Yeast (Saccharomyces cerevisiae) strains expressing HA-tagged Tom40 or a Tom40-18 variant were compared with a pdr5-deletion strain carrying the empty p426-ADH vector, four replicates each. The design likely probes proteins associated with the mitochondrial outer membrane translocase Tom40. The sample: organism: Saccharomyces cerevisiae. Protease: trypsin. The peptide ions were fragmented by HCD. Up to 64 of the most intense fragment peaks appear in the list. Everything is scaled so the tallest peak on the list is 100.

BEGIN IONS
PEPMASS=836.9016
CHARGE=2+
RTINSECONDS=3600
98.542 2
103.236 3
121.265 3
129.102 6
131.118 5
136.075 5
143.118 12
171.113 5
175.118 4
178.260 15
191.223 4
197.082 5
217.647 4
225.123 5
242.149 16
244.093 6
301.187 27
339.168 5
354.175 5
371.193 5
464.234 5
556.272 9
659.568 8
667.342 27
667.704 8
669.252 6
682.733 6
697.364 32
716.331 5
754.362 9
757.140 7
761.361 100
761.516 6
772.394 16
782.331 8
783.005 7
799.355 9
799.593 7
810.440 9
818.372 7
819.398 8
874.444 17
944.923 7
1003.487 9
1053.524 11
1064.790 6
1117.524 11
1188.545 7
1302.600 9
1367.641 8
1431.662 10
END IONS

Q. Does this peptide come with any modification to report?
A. Yes. What should be reported: oxidation on M13.

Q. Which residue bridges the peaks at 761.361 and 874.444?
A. With a residue mass of 113.084, leucine or isoleucine (L/I) matches the gap of 113.083.

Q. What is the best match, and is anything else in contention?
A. IQENANEIPTGSM(+15.99)PR [99%]

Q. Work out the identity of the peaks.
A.
| m/z | ion |
|---|---|
| 175.12 | y1 |
| 225.12 | b2-NH3 |
| 242.15 | b2 |
| 244.09 | internal EN |
| 371.19 | b3 |
| 556.27 | b5 |
| 697.36 | y7-CH4SO |
| 716.33 | y13(2+) |
| 761.36 | y7 |
| 782.33 | b7-NH3 |
| 799.36 | b7 |
| 874.44 | y8 |
| 1003.49 | y9 |
| 1053.52 | y10-CH4SO |
| 1117.52 | y10 |
| 1302.60 | y12 |
| 1431.66 | y13 |

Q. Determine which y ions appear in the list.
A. y1, y7, y8, y9, y10, y12 and y13.

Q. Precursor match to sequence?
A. Referenced to the computed m/z of 836.9016, the error is 0.0 ppm.

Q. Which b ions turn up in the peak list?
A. b2, b3, b5 and b7.

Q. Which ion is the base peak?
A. m/z 761.361: y7, the last 7 residues (PTGSMPR), charge 1+.